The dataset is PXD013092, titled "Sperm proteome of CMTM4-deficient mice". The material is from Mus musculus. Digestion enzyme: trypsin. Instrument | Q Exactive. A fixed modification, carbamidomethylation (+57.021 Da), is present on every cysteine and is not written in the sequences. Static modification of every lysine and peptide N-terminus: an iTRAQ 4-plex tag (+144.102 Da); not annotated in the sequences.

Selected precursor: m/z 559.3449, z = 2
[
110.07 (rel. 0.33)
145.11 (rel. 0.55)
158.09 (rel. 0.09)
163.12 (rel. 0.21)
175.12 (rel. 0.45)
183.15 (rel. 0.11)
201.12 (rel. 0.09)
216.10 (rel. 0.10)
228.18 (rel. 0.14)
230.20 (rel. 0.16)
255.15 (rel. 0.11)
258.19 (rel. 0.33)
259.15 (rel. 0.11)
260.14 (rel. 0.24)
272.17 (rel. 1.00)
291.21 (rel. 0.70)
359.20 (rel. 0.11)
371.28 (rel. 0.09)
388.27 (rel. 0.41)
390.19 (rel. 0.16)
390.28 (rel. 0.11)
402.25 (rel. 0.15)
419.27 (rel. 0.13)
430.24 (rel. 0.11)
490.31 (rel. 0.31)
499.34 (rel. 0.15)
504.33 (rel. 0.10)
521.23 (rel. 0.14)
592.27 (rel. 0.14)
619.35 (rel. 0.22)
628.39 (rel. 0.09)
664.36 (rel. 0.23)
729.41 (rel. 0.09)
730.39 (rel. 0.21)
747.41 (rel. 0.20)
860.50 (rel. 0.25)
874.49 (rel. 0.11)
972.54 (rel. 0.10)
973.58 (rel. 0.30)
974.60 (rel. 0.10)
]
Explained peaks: y1 (291.21), y2 (419.27), y3 (490.31), y4 (619.35), y5 (747.41), y6 (860.50), b1 (258.19), b2 (371.28), b3 (499.34), b4 (628.39), y2-17 (402.25), y5-18 (729.41), y5-17 (730.39), a1 (230.20), intact tag (145.11)
Match: LIQEAQK (0.98)
Monoisotopic mass: 1116.6746 Da
Mass error: +0.5 ppm
Bonds covered: 6 of 6
Observed mass: 1116.675 Da